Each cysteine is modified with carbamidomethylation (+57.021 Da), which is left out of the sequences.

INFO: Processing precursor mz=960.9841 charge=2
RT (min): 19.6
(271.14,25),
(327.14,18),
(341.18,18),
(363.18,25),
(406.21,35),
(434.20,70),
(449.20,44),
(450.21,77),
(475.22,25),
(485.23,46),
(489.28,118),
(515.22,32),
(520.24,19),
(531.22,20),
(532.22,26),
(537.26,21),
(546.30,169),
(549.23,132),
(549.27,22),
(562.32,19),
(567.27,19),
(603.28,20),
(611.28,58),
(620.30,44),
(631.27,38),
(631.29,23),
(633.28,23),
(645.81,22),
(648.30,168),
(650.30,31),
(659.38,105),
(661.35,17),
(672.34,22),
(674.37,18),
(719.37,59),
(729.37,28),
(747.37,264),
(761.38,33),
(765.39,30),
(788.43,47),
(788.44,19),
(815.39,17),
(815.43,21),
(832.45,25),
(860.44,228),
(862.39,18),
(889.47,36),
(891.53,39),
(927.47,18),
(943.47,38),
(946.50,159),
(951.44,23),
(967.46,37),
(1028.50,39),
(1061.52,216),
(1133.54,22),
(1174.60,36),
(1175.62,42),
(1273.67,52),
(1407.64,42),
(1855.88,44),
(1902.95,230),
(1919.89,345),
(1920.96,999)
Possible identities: {"AQAYDVVLN(+0.98)GTELGGGSIR": "almost certain"}
Chemical formula: C82H133N23O30; Calculated mass: 1919.9589 Da; Error: -2.7 ppm; Intensity explained: 65%; Cleavages seen: 12 of 18; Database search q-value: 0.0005; Species: Akkermansia muciniphila; Observed mass: 1919.954 Da; Residues the ladder does not order: A1-A3, G15-R19
Identified fragments: 489.28 y5 | 546.30 y6 +G | 659.38 y7 +L | 788.43 y8 +E | 889.47 y9 +T | 946.50 y10 +G | 1061.52 y11 +N(+0.98) | 1174.60 y12 +L | 1273.67 y13 +V | 271.14 b3 +AQA | 434.20 b4 +Y | 549.23 b5 +D | 648.30 b6 +V | 747.37 b7 +V | 860.44 b8 +L | 1133.54 b11 +N(+0.98)GT | 531.22 b5-18 | 631.27 b6-17 | 406.21 a4 | 620.30 a6 | 719.37 a7 | 832.45 a8 | 1920.96 prec | 449.20 int(AYDV)

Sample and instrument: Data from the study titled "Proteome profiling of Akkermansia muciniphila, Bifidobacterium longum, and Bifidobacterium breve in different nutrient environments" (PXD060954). The analysed material came from Akkermansia muciniphila ATCC BAA-835. Sample details: strain: ATCC BAA-835; treatment: monoculture; medium: BHI base medium; material: cell pellet; time: 24 h. Digestion of the proteins employed trypsin. The instrument used was timsTOF Pro.